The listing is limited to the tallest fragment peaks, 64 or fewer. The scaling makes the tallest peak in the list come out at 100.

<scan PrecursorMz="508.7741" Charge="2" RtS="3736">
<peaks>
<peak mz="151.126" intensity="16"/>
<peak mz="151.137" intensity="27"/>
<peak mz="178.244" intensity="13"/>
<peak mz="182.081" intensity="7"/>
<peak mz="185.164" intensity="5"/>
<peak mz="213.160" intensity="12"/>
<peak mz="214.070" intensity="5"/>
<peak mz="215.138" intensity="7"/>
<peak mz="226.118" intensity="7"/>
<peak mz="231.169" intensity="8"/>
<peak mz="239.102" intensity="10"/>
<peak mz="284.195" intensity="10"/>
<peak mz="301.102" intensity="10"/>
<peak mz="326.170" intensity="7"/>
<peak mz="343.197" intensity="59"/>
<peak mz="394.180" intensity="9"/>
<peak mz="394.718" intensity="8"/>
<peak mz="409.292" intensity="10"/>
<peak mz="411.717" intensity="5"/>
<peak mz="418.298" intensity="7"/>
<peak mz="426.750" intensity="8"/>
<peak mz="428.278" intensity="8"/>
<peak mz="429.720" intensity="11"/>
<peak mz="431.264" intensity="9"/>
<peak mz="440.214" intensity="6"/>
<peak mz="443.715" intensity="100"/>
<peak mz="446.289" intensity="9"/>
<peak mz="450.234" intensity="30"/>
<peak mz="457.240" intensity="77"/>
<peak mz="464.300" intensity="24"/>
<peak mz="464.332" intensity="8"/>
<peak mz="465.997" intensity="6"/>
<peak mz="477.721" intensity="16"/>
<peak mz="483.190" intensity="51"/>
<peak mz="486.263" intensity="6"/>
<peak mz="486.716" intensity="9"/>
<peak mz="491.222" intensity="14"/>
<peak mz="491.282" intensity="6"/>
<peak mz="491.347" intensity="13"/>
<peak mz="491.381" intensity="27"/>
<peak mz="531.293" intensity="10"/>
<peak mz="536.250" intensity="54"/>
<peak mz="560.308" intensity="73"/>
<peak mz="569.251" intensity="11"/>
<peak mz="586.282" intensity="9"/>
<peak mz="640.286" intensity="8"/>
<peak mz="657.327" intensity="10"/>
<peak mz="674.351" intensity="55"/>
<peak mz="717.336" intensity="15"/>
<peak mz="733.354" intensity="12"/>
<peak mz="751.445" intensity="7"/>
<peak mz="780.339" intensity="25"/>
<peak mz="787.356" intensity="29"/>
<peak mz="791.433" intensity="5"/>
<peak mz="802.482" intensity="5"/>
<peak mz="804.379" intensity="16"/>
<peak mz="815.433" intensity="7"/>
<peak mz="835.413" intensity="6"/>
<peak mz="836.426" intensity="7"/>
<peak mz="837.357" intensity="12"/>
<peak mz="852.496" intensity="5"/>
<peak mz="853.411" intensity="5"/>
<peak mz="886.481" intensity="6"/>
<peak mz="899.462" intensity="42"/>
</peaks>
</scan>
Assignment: VLAFENPQV 99%
Modified residues: none
Share of listed intensity explained: 38%
Bonds covered: 6 of 8
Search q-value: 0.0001
Order not fixed by the main ion series: V1-L2, P7-Q8
Assigned peaks:
a2+ 185.164
b2+ 213.160
b3+ 284.195
y3-NH3+ 326.170
y3+ 343.197
b4+ 431.264
y4-NH3+ 440.214
y4+ 457.240
b5+ 560.308
y5-NH3+ 569.251
y5+ 586.282
b6-NH3+ 657.327
b6+ 674.351
y6+ 733.354
y7-NH3+ 787.356
b8+ 899.462

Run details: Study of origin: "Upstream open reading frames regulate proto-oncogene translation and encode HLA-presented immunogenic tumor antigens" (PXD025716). Organism: Homo sapiens. Sample details: material: CD34-enriched hematopoietic progenitor cells from mobilized blood; clinical group: benign (no hematological malignancy); extract: HLA class I peptides (W6/32 immunoaffinity); method: nano-LC-MS/MS, Orbitrap Fusion Lumos, CID, positive. Digestion enzyme: none used. Precursors were fragmented using CID.